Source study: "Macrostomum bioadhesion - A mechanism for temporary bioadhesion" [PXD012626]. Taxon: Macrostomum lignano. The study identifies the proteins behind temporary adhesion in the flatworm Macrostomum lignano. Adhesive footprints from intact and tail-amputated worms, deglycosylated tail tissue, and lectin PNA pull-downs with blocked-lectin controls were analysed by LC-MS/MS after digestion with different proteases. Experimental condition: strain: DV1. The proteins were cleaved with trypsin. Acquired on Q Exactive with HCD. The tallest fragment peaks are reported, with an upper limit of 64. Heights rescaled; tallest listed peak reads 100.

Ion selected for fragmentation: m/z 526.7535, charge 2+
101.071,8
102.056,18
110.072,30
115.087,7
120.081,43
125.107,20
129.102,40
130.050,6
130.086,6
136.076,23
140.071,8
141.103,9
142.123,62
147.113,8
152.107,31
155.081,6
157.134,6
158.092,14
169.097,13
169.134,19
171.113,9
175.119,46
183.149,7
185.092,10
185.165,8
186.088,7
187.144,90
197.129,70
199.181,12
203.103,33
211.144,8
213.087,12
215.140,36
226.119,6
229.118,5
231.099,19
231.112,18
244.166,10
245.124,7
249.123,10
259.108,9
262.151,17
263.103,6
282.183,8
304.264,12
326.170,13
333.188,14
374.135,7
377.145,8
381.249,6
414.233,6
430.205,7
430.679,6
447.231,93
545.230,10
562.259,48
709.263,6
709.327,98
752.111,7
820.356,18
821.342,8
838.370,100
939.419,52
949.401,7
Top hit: LTEFDNASR, confident, 99%
Modified residues: none; Chemical formula: C44H69N13O17; Calculated mass: 1051.4934 Da; Precursor mass error: -0.9 ppm; Cleavages seen: 8 of 8; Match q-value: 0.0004; Stretches of unproven order: none
Annotated peaks:
- y1 +R, 175.119
- y2 +S, 262.151
- y3 +A, 333.188
- y4 +N, 447.231
- y5 +D, 562.259
- y6 +F, 709.327
- y7 +E, 838.370
- y8 +T, 939.419
- b2 +LT, 215.140
- y1-NH3, 158.092
- y2-NH3, 245.124
- y4-NH3, 430.205
- y5-NH3, 545.230
- y7-H2O, 820.356
- y7-NH3, 821.342
- b2-H2O, 197.129
- b3-H2O, 326.170
- a2, 187.144
- int. NA, 186.088
- int. TE-CO, 203.103
- int. TE-H2O, 213.087
- int. TE, 231.099
- int. FD, 263.103
- int. FDN, 377.145
- imm E, 102.056
- imm F, 120.081